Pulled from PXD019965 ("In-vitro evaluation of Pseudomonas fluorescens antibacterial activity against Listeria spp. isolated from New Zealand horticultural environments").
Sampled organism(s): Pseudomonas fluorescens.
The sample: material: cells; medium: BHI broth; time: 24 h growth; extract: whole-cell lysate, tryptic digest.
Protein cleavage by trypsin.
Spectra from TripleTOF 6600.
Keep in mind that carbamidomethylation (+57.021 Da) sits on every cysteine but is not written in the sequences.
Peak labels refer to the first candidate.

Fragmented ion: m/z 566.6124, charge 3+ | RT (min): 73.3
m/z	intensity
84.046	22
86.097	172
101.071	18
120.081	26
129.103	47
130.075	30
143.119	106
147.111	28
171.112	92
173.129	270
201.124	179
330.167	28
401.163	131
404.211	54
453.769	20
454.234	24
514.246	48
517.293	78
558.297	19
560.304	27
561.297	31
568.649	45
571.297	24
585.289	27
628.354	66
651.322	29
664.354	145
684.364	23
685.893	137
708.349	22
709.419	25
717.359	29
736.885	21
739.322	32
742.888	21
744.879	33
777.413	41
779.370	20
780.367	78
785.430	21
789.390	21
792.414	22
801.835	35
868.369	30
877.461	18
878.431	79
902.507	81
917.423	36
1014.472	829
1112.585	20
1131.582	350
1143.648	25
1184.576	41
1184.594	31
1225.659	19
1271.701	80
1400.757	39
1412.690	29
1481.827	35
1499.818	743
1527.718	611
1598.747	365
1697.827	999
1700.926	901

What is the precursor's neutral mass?
In daltons, 1696.815, from (m/z − 1.00728) × 3.

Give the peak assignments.
imm L/I = 86.097, y1-H2O = 129.103, a2 = 143.119, y1 = 147.111, b2 = 171.112, b4 = 401.163, b5 = 514.246, y5 = 651.322, b7 = 684.364, internal PHEMML = 739.322, y6 = 780.367, y7 = 917.423, y8 = 1014.472, y10 = 1184.576, y12 = 1412.690, y13 = 1527.718, y14 = 1598.747, precursor = 1697.827

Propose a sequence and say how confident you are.
VADDLGIPHEMMLEK, probability 90%; or VADDLGIPHELMMEK, probability 10%
Another sequence also explains some of the peaks.